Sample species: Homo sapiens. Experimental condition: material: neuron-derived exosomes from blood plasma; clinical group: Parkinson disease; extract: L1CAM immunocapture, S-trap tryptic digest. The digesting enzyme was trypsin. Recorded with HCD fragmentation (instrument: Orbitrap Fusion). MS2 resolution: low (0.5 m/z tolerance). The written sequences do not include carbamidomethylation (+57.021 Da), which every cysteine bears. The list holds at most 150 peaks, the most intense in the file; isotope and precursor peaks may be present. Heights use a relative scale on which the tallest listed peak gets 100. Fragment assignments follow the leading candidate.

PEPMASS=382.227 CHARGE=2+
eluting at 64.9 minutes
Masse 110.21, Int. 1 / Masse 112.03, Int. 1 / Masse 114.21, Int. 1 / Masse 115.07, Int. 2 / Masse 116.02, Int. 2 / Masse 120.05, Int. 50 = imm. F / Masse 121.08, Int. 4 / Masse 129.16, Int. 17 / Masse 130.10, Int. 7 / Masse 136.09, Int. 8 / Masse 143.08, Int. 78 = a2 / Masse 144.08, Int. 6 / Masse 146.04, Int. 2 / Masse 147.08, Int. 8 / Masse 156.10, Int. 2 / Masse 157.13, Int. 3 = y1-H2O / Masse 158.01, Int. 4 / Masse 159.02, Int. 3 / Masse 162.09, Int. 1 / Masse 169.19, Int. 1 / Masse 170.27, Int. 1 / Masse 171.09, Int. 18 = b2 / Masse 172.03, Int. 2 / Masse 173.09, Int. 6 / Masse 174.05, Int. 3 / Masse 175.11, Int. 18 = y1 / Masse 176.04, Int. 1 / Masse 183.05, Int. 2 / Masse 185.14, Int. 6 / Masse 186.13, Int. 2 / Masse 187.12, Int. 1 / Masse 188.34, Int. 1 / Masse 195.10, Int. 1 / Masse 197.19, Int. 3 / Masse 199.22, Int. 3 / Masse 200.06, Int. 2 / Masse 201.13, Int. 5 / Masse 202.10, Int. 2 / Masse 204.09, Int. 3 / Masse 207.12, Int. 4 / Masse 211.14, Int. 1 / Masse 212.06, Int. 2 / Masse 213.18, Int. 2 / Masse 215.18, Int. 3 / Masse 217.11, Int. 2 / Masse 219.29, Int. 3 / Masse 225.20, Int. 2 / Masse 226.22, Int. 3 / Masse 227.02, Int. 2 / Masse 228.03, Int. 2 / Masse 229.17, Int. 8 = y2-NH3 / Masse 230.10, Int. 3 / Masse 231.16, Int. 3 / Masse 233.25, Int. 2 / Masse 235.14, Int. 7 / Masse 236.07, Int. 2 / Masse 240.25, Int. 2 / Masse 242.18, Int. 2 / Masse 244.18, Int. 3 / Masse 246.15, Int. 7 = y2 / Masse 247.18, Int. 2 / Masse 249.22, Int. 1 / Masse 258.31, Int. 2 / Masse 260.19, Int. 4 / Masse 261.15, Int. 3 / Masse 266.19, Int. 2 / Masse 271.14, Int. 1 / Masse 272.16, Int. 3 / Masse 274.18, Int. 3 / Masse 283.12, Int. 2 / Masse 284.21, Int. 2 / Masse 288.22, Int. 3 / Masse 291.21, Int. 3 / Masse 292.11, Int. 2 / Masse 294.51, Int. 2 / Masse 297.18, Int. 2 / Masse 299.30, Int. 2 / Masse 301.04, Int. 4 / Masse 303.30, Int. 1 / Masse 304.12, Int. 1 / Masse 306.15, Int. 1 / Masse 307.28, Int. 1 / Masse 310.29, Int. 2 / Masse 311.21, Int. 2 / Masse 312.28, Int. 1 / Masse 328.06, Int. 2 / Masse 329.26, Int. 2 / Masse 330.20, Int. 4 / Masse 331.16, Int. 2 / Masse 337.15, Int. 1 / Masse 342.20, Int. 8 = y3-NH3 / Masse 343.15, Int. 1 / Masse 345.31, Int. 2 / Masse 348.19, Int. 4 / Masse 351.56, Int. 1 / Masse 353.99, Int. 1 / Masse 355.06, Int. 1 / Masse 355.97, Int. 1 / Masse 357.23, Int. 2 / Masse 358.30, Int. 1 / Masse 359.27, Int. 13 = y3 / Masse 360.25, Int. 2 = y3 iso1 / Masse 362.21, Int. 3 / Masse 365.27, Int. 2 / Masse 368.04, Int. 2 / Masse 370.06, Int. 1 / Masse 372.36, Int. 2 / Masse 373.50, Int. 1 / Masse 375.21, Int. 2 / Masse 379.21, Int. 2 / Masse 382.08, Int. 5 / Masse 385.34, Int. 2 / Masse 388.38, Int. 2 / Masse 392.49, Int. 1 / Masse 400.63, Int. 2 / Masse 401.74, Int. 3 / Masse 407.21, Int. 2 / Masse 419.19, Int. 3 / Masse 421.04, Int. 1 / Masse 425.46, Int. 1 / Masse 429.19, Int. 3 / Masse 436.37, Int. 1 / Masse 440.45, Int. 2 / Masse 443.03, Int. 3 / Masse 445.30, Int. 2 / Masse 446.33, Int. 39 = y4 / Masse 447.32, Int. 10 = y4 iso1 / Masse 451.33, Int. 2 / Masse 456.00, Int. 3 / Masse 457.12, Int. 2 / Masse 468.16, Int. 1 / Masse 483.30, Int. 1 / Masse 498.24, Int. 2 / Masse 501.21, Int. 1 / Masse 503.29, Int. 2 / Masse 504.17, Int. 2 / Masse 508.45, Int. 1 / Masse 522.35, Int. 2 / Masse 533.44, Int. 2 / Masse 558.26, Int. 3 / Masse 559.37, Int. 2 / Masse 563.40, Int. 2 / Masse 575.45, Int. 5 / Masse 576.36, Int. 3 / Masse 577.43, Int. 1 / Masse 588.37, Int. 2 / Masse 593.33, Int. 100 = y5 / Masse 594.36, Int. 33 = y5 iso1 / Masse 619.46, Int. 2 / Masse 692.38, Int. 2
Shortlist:
* AVFSLAR, almost certain
Mods: none; Elemental formula: C35H58N10O9; Monoisotopic mass: 762.4388 Da; Share of listed intensity explained: 54%; Bond coverage: 5 of 6; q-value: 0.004; Protein: Protein-glutamine gamma-glutamyltransferase 5 (TGM5, O43548); Protein positions: 75-81; Neutral mass: 762.439 Da; Residues whose order the peaks leave open: A1-V2